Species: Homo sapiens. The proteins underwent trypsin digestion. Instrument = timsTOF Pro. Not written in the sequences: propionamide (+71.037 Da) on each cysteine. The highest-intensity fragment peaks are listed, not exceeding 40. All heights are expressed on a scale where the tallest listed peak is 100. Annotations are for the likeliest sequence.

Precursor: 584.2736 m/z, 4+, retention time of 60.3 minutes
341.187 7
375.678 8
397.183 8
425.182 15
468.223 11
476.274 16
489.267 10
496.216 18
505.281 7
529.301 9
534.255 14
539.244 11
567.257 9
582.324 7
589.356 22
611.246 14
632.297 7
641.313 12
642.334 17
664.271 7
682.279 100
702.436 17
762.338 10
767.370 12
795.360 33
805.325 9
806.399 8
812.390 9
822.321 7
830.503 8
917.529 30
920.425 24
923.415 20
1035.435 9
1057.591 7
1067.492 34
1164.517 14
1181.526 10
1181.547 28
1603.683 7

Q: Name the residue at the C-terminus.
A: Lysine, K.

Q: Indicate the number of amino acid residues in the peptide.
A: 20 residues in total.

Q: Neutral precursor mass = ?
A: In daltons, 2333.065, from (m/z − 1.00728) × 4.

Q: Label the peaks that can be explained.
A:
505.281,y4
642.334,y5
920.425,y7
1067.492,y8
534.255,y8^2+
1181.547,y9
425.182,b4
496.216,b5
567.257,b6
682.279,b7
795.360,b8
923.415,b9
1164.517,y9-17
632.297,y10-17^2+
664.271,b7-18
397.183,a4
468.223,a5
767.370,a8

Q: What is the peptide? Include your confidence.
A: {"ASEHAADIQMVNFDYHQMVK": 0.99}

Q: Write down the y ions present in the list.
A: y4, y5, y7, y8 and y9.

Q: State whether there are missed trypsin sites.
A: No, none.